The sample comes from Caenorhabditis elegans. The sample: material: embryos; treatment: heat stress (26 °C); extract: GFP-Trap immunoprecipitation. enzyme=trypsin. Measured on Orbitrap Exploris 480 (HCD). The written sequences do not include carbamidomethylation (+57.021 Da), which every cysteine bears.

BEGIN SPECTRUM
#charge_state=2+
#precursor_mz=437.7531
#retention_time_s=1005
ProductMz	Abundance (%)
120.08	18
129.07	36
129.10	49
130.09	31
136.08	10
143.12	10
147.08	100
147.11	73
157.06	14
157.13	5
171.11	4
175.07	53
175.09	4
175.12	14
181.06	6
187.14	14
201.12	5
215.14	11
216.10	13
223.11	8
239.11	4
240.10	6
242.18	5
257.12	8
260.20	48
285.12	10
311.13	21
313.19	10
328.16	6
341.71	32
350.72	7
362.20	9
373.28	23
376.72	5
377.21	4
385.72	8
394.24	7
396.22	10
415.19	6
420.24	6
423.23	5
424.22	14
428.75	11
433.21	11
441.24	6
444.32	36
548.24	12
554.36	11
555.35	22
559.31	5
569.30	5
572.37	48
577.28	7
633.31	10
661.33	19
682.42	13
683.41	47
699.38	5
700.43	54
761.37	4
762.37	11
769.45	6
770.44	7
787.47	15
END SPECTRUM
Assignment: SSQQALLK
Confidence: firm, 99%
Lower-ranked matches: none found
Molecular formula: C37H67N11O13; Intensity explained: 65%; Bond coverage: 7 of 7; Organism: Caenorhabditis elegans; Measured neutral mass: 873.492 Da; Stretches of unproven order: none
Explained peaks: 147.11: y1 | 260.20: y2 | 373.28: y3 | 444.32: y4 | 572.37: y5 | 700.43: y6 | 350.72: y6^2 | 787.47: y7 | 394.24: y7^2 | 175.07: b2 | 129.10: y1-H2O | 130.09: y1-NH3 | 242.18: y2-H2O | 555.35: y5-NH3 | 683.41: y6-NH3 | 769.45: y7-H2O | 385.72: y7-NH3^2 | 157.06: b2-H2O | 285.12: b3-H2O | 147.08: a2 | 428.75: precursor-H2O^2 | 216.10: int. SQ | 257.12: int. QQ | 313.19: int. QAL | 328.16: int. QQA | 415.19: int. SQQA | 441.24: int. QQAL